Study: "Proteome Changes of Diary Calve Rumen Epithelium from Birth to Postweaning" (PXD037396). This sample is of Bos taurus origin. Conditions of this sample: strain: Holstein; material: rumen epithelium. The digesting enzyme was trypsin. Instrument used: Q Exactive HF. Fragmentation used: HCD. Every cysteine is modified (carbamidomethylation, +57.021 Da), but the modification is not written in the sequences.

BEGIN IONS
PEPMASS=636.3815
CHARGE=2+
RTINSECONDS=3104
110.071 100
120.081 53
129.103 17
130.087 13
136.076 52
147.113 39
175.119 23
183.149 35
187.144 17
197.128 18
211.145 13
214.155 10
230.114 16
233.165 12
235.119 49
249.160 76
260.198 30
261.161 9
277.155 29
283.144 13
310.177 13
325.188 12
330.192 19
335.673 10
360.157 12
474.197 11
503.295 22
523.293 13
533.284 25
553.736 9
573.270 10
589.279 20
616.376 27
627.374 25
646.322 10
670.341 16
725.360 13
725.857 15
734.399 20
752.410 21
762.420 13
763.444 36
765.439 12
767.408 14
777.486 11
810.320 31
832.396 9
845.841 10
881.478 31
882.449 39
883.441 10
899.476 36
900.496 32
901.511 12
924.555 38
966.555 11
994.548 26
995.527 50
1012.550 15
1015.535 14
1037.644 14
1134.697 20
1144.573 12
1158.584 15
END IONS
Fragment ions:
y(1) +K	147.11
y(2) +I	260.20
y(7)	777.49
y(8) +F	924.56
y(9) +I	1037.64
y(10) +P	1134.70
b(2) +HP	235.12
b(7)	752.41
b(8) +F	899.48
y(1)-H2O	129.10
y(1)-NH3	130.09
b(3)-H2O	330.19
b(7)-H2O	734.40
b(8)-H2O	881.48
b(9)-H2O	994.55
precursor-H2O^2+	627.37
immonium H	110.07
immonium F	120.08
Candidate: HPIFGSLFIIK (99%)
Modifications: none | Elemental formula: C64H98N14O13 | Theoretical neutral mass: 1270.7438 Da | Intensity explained: 39% | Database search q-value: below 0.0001 | Source protein: Caspase-1 (CASP1, A0A3Q1MFA5) | Residues: 341-351 | Protein's organism: Bos taurus | Precursor neutral mass: 1270.748 Da